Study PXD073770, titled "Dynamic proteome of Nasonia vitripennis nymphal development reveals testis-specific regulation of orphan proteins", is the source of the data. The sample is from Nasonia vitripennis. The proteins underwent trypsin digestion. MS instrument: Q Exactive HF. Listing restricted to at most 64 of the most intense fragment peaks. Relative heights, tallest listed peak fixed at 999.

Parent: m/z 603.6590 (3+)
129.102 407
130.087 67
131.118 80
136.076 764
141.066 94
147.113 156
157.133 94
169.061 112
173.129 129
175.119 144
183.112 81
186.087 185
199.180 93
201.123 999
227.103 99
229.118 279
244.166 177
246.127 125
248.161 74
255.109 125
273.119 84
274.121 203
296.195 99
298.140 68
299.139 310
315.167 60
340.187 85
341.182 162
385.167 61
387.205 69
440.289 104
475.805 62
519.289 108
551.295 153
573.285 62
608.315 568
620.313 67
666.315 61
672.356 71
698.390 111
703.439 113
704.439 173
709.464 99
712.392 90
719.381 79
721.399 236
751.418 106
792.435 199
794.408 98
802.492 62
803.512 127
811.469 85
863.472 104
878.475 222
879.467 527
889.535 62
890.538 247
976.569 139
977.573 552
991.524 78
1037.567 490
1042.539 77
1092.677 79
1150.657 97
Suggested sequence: ANSILC[Carbamidomethyl]LPELYYKPK (0.99)
Formula: C84H133N19O23S | Calculated mass: 1807.9542 Da | Precursor error: +0.5 ppm | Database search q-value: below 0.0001 | From protein: N-acetylneuraminate lyase (100124084, A0A7M7QZU3) | Organism: Nasonia vitripennis | Observed mass: 1807.955 Da | Order not shown by the fragments: A1-N2, L5-C6, P8-E9, Y11-K13
What each peak is:
129.102 407 y(1)-H2O
130.087 67 y(1)-NH3
131.118 80 unknown
136.076 764 Imm-Y
141.066 94 unknown
147.113 156 y(1)
157.133 94 unknown
169.061 112 b(2)-NH3
173.129 129 unknown
175.119 144 unknown
183.112 81 unknown
186.087 185 b(2)
199.180 93 unknown
201.123 999 unknown
227.103 99 unknown
229.118 279 unknown
244.166 177 y(2)
246.127 125 unknown
248.161 74 unknown
255.109 125 b(3)-H2O
273.119 84 b(3)
274.121 203 unknown
296.195 99 unknown
298.140 68 unknown
299.139 310 unknown
315.167 60 internal NSI
340.187 85 internal LPE
341.182 162 y(5)-NH3²⁺
385.167 61 unknown
387.205 69 internal ILC[Carbamidomethyl]
440.289 104 unknown
475.805 62 unknown
519.289 108 y(8)²⁺
551.295 153 unknown
573.285 62 unknown
608.315 568 unknown
620.313 67 unknown
666.315 61 internal PELYY
672.356 71 unknown
698.390 111 y(5)
703.439 113 unknown
704.439 173 unknown
709.464 99 unknown
712.392 90 y(11)²⁺
719.381 79 unknown
721.399 236 unknown
751.418 106 unknown
792.435 199 unknown
794.408 98 internal PELYYK
802.492 62 unknown
803.512 127 unknown
811.469 85 y(6)
863.472 104 unknown
878.475 222 unknown
879.467 527 unknown
889.535 62 unknown
890.538 247 unknown
976.569 139 unknown
977.573 552 unknown
991.524 78 unknown
1037.567 490 y(8)
1042.539 77 unknown
1092.677 79 unknown
1150.657 97 y(9)